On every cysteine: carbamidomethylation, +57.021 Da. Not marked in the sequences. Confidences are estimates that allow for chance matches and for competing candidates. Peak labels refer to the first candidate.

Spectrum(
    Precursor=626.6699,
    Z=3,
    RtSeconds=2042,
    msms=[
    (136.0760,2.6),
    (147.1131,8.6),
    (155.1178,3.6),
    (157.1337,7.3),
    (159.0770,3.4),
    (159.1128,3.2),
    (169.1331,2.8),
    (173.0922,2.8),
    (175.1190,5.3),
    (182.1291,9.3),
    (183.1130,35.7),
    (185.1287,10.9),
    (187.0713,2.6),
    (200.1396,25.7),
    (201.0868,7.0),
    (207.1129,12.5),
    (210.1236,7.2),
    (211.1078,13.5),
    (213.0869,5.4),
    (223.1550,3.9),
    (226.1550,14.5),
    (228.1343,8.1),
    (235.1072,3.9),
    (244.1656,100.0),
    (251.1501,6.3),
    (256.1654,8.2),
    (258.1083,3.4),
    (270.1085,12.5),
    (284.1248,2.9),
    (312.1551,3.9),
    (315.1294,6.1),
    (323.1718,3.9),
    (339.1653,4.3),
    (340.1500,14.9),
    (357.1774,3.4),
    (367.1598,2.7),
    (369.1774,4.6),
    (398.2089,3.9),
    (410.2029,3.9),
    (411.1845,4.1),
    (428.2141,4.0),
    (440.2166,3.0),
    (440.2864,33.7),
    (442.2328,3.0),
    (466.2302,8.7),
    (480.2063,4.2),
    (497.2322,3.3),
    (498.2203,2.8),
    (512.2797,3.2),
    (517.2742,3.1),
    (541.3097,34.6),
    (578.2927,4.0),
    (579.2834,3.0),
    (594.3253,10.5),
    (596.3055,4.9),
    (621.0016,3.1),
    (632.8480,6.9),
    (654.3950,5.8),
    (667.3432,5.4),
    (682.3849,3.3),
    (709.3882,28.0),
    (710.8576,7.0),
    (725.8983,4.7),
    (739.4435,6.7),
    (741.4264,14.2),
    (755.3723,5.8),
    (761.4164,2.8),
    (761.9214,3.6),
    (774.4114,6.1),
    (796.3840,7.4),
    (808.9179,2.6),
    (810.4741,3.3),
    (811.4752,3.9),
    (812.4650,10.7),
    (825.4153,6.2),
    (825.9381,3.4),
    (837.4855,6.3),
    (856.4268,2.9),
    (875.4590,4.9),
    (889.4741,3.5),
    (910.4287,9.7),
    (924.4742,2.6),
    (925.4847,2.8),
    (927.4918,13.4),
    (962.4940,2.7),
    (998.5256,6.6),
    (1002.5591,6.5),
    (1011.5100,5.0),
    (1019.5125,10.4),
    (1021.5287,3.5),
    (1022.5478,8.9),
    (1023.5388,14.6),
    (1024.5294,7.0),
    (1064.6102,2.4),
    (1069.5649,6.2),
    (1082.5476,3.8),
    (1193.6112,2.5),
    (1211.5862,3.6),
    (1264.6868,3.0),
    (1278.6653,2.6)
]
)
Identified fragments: 244.1656 y2+, 440.2864 y4+, 709.3882 y7+, 200.1396 a2+, 340.1500 b3-NH3+, 226.1550 y2-H2O+, 211.1078 b2-NH3+, 270.1085 int. PGD, 594.3253 y6-H2O+, 910.4287 b9-H2O+, 466.2302 int. PGDPV, 147.1131 y1+, 228.1343 b2+, 796.3840 b8-H2O+, 210.1236 b2-H2O+, 201.0868 int. EA, 710.8576 b14-H2O++, 632.8480 y12++, 837.4855 y8+, 315.1294 int. AEN, 213.0869 int. DP, 667.3432 b7-H2O+, 596.3055 b6-H2O+, 725.8983 y14++, 369.1774 int. GDPV, 339.1653 b3-H2O+, 411.1845 b4-NH3+, 428.2141 b4+, 312.1551 int. DPV, 410.2029 b4-H2O+, 761.9214 y15++ isotope, 825.9381 y16++, 159.0770 int. AS, 357.1774 b3+, 682.3849 y13++, 497.2322 b5-H2O+, 1264.6868 y12+, 761.4164 y15++, 498.2203 b5-NH3+, 173.0922 int. EA-CO, 367.1598 int. PGDP, 808.9179 b16-H2O++, 1064.6102 y10+
Best candidate: QVEASVAENLKPGDPVPK, 99%
Chemical formula: C82H136N22O28 | Precursor mass error: -0.8 ppm | Bonds covered: 11 of 17 | Source protein: DUF2993 domain-containing protein (FRAAL1579, Q0RQE1) | Residues: 68-85 | Taxon: Frankia alni | Neutral mass: 1876.988 Da | Residues the ladder does not order: Q1-V2, A7-E8, N9-L10, P12-D14, P15-V16
Looks chimeric with: ALAADASLPPATR/2 at m/z 627.35, with 175.1190 y1+, 185.1287 b2+, 256.1654 b3+, 442.2328 b5+, 541.3097 y5+, 654.3950 y6+, 741.4264 y7+, 812.4650 y8+, 927.4918 y9+, 998.5256 y10+, 1069.5649 y11+

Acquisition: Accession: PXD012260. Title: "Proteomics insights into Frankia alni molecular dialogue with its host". In terms of species, the sample is from Frankia alni ACN14a. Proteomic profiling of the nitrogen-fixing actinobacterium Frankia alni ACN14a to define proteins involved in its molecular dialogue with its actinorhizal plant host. Sample conditions: strain: ACN14a. Proteins were digested with trypsin. Which instrument? Q Exactive.